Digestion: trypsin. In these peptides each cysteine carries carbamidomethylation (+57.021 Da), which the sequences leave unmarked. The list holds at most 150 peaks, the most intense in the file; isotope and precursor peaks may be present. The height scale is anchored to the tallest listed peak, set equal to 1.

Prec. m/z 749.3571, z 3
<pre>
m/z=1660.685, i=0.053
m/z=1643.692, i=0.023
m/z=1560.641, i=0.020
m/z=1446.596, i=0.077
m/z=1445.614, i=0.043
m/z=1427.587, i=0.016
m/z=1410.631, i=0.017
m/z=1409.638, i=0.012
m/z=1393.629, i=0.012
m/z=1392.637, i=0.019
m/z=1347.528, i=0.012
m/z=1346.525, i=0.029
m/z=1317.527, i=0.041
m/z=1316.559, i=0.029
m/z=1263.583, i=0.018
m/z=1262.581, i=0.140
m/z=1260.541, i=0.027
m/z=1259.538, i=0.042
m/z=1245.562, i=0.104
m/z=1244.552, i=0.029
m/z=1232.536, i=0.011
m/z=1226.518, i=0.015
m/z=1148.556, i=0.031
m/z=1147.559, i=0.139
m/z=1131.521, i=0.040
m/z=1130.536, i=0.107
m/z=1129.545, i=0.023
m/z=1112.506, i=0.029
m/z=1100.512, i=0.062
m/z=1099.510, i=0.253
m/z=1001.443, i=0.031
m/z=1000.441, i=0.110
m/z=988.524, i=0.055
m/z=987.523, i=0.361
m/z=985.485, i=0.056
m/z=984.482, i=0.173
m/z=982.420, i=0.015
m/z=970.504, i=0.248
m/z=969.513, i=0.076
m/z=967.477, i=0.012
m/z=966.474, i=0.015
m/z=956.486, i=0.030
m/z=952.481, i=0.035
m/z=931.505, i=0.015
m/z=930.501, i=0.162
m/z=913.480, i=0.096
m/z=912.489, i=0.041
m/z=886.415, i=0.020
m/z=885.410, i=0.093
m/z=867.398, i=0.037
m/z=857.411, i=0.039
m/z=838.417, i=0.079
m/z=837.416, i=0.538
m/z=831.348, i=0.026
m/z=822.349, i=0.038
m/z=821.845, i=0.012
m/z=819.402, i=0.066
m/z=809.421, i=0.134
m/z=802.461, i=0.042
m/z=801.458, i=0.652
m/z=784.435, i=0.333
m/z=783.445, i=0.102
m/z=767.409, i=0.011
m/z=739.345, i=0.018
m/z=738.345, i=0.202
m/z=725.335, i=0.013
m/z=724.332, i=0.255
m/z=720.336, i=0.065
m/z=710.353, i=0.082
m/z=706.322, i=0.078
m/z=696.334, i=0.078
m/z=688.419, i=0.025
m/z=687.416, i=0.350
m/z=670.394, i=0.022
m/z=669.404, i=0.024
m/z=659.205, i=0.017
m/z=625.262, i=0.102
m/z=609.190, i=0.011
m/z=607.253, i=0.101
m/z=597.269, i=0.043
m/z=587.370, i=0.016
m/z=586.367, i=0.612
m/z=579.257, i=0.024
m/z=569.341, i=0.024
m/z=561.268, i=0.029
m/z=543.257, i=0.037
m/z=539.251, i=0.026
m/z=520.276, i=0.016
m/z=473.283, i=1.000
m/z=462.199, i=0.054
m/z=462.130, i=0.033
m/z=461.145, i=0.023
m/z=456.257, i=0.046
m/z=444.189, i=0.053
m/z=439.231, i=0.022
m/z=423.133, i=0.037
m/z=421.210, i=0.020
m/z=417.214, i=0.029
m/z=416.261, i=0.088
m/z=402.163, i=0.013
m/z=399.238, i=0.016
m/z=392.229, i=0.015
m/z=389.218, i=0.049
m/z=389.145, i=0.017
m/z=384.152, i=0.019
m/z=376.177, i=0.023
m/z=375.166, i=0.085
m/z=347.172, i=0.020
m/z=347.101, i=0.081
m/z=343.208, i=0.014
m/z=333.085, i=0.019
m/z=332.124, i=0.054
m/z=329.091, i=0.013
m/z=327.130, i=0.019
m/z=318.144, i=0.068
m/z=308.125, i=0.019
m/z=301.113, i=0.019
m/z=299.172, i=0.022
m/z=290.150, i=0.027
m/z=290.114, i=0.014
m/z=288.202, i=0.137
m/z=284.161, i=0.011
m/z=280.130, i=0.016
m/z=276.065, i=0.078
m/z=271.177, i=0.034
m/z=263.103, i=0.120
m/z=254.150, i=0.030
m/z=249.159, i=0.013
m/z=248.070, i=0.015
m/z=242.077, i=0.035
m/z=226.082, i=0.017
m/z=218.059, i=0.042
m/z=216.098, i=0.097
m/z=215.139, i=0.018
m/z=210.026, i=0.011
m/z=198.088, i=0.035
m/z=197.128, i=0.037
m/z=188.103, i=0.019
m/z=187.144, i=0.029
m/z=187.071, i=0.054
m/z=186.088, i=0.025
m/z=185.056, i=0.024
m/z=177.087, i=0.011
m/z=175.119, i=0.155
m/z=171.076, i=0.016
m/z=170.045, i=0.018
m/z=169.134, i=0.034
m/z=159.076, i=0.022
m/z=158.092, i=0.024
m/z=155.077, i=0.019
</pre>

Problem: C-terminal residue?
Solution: The residue is arginine (R).

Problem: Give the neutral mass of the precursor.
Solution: 2245.049 Da = 3 × (m/z − 1.00728).

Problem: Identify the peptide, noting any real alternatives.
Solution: VPGYGSYLFDCGENTLGQLR, probability 0.99

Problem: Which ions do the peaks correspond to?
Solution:
ion	m/z
y(1) +R	175.119
y(2) +L	288.202
y(3) +Q	416.261
y(4) +G	473.283
y(5) +L	586.367
y(6) +T	687.416
y(7) +N	801.458
y(8) +E	930.501
y(9) +G	987.523
y(10) +C	1147.559
y(11) +D	1262.581
y(12) +F	1409.638
b(2) +VP	197.128
b(3) +G	254.150
b(4) +Y	417.214
b(6) +GS	561.268
b(7) +Y	724.332
b(8) +L	837.416
b(9) +F	984.482
b(10) +D	1099.510
b(11) +C	1259.538
b(12) +G	1316.559
b(13) +E	1445.614
b(15) +NT	1660.685
y(1)-NH3	158.092
y(2)-NH3	271.177
y(3)-NH3	399.238
y(4)-NH3	456.257
y(5)-NH3	569.341
y(6)-H2O	669.404
y(6)-NH3	670.394
y(7)-H2O	783.445
y(7)-NH3	784.435
y(7)-H2O^2	392.229
y(8)-H2O	912.489
y(8)-NH3	913.480
y(9)-H2O	969.513
y(9)-NH3	970.504
y(10)-H2O	1129.545
y(10)-NH3	1130.536
y(11)-NH3	1245.562
b(6)-H2O	543.257
b(7)-H2O	706.322
b(8)-H2O	819.402
b(9)-H2O	966.474
b(13)-H2O	1427.587
a(2)	169.134
a(4)	389.218
a(7)	696.334
a(8)	809.421
a(9)	956.486
int. GE-CO	159.076
int. GQ	186.088
int. GE	187.071
int. TL-CO	187.144
int. NT-CO	188.103
int. NT-H2O	198.088
int. TL	215.139
int. NT	216.098
int. CG	218.059
int. DC-CO	248.070
int. FD	263.103
int. DC	276.065
int. YGS-H2O	290.114
int. LGQ	299.172
int. GEN	301.113
int. YGS	308.125
int. PGY	318.144
int. CGE-H2O	329.091
int. DCG	333.085
int. CGE	347.101
int. PGYG	375.166
int. GENT	402.163
int. GSYL	421.210
int. FDC	423.133
int. CGEN	461.145
int. DCGE	462.130
int. PGYGS	462.199
int. YLFD	539.251
int. PGYGSY	625.262
y(5) isotope	587.370
y(6) isotope	688.419
b(7) isotope	725.335
y(7) isotope	802.461
b(8) isotope	838.417
y(8) isotope	931.505
b(9)-H2O isotope	967.477
b(9) isotope	985.485
y(9) isotope	988.524
b(10) isotope	1100.512
y(10) isotope	1148.556
b(11) isotope	1260.541
y(11) isotope	1263.583
y(12) isotope	1410.631

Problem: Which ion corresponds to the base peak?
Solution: m/z 473.283 is assigned as y(4), that is, the last 4 residues (GQLR), charge 1+.

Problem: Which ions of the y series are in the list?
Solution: y1, y2, y3, y4, y5, y6, y7, y8, y9, y10, y11 and y12.

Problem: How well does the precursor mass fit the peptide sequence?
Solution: From the calculated m/z, 749.3564, an error of +0.9 ppm follows.

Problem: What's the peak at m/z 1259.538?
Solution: The peak at m/z 1259.538 belongs to b(11), i.e. the first 11 residues (VPGYGSYLFDC), charge 1+.